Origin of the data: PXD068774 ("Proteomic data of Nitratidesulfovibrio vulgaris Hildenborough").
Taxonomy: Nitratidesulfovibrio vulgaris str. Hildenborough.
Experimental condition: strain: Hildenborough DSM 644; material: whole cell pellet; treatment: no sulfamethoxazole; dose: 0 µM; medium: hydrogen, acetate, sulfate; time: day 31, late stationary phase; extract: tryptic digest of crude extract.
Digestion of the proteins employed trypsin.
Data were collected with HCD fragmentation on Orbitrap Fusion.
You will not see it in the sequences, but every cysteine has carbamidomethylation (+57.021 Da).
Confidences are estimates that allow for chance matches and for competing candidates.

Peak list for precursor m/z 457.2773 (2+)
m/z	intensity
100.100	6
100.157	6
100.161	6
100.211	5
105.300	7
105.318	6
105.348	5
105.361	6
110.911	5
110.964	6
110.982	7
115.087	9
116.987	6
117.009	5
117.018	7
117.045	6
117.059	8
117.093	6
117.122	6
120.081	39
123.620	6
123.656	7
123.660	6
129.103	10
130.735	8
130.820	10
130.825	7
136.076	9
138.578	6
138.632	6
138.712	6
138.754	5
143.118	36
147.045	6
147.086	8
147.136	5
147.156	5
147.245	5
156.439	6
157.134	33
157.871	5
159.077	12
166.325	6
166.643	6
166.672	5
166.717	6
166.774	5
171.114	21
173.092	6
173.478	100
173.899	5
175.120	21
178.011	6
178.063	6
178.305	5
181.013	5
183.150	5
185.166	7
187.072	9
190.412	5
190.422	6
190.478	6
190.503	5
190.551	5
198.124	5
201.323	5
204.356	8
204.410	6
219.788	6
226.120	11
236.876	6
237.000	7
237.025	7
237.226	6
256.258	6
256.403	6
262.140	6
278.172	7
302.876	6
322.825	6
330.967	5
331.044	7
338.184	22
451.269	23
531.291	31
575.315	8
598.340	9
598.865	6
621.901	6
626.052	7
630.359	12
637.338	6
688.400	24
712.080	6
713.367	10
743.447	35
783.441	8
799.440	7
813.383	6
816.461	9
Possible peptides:
- AVLVNLER [0.95]
Molecular formula: C40H72N12O12; Monoisotopic mass: 912.5393 Da; Error: +0.9 ppm; Matched intensity: 16%; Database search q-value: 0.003
Annotated peaks: [(143.118, "a2"), (171.114, "b2"), (175.120, "y1"), (531.291, "y4"), (630.359, "y5"), (743.447, "y6")]